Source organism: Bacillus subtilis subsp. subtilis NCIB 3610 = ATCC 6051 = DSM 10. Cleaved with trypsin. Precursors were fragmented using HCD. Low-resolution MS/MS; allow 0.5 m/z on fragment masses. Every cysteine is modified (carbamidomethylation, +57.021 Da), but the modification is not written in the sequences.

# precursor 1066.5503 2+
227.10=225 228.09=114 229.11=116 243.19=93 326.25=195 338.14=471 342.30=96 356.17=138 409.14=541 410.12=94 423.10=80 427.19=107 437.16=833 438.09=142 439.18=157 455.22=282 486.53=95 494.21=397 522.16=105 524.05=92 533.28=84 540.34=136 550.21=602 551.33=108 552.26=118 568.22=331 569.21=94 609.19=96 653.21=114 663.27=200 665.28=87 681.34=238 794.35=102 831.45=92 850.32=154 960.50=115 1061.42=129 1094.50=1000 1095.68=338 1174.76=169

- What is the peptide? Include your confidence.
  EPEVLLLDEPFGALDAFTR, near certain, 99%

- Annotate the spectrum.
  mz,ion
423.10,y3
494.21,y4
609.19,y5
850.32,y8
1094.50,y10
227.10,b2
356.17,b3
455.22,b4
568.22,b5
681.34,b6
794.35,b7
338.14,b3-H2O
437.16,b4-H2O
550.21,b5-H2O
663.27,b6-H2O
427.19,a4
540.34,a5
438.09,b4-H2O isotope
551.33,b5-H2O isotope
569.21,b5 isotope
1095.68,y10 isotope

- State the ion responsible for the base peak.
  The m/z 1094.50 peak is y10, meaning the last 10 residues (PFGALDAFTR), charge 1+.

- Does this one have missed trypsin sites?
  Zero missed sites.